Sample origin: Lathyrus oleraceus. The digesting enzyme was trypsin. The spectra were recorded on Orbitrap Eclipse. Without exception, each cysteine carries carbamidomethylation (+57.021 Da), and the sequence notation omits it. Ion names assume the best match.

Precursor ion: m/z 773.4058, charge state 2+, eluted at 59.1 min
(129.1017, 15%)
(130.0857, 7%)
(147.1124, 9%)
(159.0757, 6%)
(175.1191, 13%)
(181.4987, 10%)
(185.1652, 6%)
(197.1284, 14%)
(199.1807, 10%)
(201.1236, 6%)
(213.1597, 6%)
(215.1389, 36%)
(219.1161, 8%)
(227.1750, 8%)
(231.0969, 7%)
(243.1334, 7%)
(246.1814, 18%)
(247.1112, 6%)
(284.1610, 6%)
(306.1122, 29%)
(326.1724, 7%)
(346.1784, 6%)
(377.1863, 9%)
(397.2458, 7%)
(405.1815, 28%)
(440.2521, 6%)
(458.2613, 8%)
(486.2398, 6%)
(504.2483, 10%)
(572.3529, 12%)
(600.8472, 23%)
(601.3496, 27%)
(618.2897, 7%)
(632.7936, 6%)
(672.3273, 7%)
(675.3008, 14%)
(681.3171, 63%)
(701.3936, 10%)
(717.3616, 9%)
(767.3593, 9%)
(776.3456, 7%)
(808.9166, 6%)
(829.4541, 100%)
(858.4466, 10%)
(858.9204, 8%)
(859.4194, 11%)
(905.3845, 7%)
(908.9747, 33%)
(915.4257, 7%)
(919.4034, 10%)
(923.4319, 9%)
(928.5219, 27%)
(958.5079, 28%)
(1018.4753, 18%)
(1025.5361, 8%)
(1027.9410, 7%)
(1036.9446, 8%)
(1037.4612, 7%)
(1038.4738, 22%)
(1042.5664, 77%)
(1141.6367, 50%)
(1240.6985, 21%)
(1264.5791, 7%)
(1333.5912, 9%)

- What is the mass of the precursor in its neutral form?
  Multiplying (m/z − 1.00728) by 2 gives a neutral mass of 1544.797 Da.

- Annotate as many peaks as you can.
  175.1191 -> y1, 572.3529 -> y5, 701.3936 -> y6, 829.4541 -> y8, 928.5219 -> y9, 1042.5664 -> y10, 1141.6367 -> y11, 1240.6985 -> y12, 159.0757 -> b2, 306.1122 -> b3, 405.1815 -> b4, 504.2483 -> b5, 618.2897 -> b6, 717.3616 -> b7, 1025.5361 -> y10-NH3, 440.2521 -> b5-CH4SO, 486.2398 -> b5-H2O, 377.1863 -> a4, 199.1807 -> int(II-CO), 219.1161 -> int(M(ox)V-CO), 227.1750 -> int(II), 247.1112 -> int(M(ox)V), 346.1784 -> int(M(ox)VV)

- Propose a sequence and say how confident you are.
  SAM(ox)VVNVGAEGNIIR
Match confidence: firm, 99%